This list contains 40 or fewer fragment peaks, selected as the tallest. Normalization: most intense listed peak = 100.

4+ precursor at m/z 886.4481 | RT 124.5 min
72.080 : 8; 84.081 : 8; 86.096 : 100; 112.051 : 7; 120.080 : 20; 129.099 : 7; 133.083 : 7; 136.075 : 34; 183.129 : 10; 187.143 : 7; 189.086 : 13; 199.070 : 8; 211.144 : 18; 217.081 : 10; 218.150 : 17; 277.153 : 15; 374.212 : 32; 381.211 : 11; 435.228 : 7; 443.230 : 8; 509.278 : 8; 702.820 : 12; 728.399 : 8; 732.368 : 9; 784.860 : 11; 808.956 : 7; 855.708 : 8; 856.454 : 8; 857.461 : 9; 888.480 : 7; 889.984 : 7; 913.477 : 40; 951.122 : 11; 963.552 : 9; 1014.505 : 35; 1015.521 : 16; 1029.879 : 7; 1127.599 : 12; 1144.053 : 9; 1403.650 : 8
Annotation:
218.150	y2 +AK
381.211	y3 +Y
728.399	y6 +SFL
856.454	y8 +GA
913.477	y9 +G
1014.505	y10 +T
1127.599	y11 +I
217.081	b2 +DT
1403.650	b12
199.070	b2-H2O
189.086	a2
211.144	internal-PI
277.153	internal-YL
84.081	imm. K-NH3
86.096	imm. L/I
120.080	imm. F
136.075	imm. Y
Peptide call: DTDFTPSHIIEFYLSYPIYIITGGASFLYAK, probability 90%
PTMs: none | Elemental formula: C171H244N34O48 | Calculated monoisotopic mass: 3541.7697 Da | Precursor error: -1.8 ppm | Intensity explained: 62% | Backbone bonds with an ion: 9 of 30 | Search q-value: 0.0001 | Protein's organism: Methylotuvimicrobium alcaliphilum | Precursor neutral mass: 3541.763 Da

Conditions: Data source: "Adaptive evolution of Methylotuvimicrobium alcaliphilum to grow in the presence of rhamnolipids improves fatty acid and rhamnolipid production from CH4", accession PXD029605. The material is from Methylotuvimicrobium alcaliphilum 20Z. Batch cultures in 10 ml Pi medium (3% NaCl) under methane:air at 30°C; cells harvested at 24 and 48 h, stored at −80°C; whole-proteome digestion and LC-MS/MS per published protocol; label-free NSAF quantification. The sample: material: cells; medium: Pi medium with methane. Peptides were generated by digestion with trypsin. Instrument: 6550 iFunnel Q-TOF LC/MS.